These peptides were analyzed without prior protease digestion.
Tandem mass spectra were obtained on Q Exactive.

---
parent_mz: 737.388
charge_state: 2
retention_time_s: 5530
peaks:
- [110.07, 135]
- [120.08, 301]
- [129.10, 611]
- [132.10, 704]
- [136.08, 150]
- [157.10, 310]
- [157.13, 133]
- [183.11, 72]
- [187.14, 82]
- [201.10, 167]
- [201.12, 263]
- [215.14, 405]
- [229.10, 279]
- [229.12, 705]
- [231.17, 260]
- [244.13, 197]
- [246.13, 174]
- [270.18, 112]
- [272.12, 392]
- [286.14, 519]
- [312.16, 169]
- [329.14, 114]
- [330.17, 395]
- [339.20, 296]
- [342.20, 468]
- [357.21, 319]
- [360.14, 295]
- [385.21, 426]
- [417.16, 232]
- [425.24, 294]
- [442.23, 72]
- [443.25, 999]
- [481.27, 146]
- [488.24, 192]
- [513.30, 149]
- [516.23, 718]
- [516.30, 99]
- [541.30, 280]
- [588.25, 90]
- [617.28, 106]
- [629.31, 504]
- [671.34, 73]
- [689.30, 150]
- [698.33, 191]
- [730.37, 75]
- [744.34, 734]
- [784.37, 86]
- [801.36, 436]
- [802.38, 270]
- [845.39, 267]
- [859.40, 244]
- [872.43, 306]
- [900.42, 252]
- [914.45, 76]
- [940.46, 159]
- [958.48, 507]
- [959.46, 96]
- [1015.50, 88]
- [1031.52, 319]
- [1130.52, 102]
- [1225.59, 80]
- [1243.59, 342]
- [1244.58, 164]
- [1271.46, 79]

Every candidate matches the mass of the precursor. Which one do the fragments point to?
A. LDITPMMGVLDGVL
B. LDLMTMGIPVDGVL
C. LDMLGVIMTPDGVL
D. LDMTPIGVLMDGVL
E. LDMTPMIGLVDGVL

A

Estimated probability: 99%
Peak assignments: 132.10 y1, 201.12 a2, 229.12 b2, 231.17 y2, 270.18 y3-H2O, 272.12 DGV internal, 286.14 LDG internal, 312.16 DIT-H2O internal, 330.17 DIT internal, 342.20 b3, 360.14 PMM internal, 385.21 y4-H2O, 417.16 PMMG internal, 425.24 b4-H2O, 443.25 b4, 516.23 PMMGV internal, 516.30 y5, 629.31 PMMGVL internal, 671.34 b6, 784.37 b7-H2O, 802.38 b7, 859.40 b8, 940.46 b9-H2O, 958.48 b9, 1031.52 y10, 1225.59 b12-H2O, 1243.59 b12